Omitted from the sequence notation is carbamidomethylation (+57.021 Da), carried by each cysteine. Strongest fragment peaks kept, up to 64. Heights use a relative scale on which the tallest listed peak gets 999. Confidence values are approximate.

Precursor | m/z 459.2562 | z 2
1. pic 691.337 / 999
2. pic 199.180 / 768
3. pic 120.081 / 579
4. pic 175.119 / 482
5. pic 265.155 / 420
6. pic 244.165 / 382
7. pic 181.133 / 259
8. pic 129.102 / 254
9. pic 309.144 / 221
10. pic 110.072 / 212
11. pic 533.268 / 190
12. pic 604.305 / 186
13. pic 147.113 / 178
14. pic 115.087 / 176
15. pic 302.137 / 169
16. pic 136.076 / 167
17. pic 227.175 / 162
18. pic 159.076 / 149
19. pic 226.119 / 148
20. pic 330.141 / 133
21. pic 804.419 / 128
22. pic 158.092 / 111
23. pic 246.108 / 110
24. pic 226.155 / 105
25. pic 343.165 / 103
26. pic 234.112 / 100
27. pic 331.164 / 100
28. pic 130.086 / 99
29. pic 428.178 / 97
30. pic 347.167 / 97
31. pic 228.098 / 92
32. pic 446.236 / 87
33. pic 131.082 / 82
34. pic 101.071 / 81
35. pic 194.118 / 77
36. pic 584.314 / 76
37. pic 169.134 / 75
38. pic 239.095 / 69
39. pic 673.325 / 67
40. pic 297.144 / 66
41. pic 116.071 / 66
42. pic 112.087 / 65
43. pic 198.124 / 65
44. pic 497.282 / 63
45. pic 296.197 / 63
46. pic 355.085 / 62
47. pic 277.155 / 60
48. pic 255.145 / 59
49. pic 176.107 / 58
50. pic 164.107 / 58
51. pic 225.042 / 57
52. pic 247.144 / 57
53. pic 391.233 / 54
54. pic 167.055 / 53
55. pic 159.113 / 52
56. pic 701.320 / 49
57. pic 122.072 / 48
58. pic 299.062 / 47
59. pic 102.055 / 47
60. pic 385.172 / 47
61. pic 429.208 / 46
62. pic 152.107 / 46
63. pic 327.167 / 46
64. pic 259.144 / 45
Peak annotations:
  175.12 y1
  347.17 y3
  446.24 y4
  533.27 y5
  604.31 y6
  691.34 y7
  804.42 y8
  227.18 b2
  158.09 y1-NH3
  330.14 y3-NH3
  429.21 y4-NH3
  673.33 y7-H2O
  296.20 b3-H2O
  199.18 a2
  228.10 int SAS-H2O
  246.11 int SAS
  112.09 Imm-R-NH3
Assignment: LLSASVGDR - 0.99
Mods: none
Formula: C38H68N12O14
Share of listed intensity explained: 40%
Bonds covered: 7 of 8
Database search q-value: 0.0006
Observed mass: 916.498 Da
Specificity: one end was not made by the enzyme

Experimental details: Organism: Rattus norvegicus. Sample details: method: nanoLC-MS/MS, data-dependent acquisition, label-free. Digestion protease: trypsin.